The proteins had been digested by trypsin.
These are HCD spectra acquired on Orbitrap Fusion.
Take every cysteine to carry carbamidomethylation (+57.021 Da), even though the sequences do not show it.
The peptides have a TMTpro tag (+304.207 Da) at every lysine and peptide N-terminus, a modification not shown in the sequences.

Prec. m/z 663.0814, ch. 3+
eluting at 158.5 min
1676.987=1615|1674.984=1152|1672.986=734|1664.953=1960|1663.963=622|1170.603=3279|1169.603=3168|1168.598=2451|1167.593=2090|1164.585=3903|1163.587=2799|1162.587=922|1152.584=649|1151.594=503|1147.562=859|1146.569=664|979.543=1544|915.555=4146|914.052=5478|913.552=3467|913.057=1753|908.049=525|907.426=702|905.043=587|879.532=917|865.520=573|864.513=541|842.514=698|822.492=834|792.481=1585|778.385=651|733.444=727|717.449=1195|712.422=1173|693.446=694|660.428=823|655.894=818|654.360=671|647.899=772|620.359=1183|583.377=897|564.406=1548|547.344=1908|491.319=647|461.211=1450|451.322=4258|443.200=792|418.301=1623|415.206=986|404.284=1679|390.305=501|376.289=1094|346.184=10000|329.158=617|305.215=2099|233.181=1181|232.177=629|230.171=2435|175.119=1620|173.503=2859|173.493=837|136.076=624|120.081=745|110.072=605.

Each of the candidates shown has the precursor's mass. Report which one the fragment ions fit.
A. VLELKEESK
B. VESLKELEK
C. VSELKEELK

C - VSELKEELK.

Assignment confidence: very high, 99%
Annotated peaks: 305.22 -> intact tag, 376.29 -> a1, 404.28 -> b1, 451.32 -> y1, 491.32 -> b2, 564.41 -> y2, 583.38 -> b5++, 620.36 -> b3, 647.90 -> b6++, 693.45 -> y3, 712.42 -> b7++, 733.44 -> b4, 792.48 -> y8++, 822.49 -> y4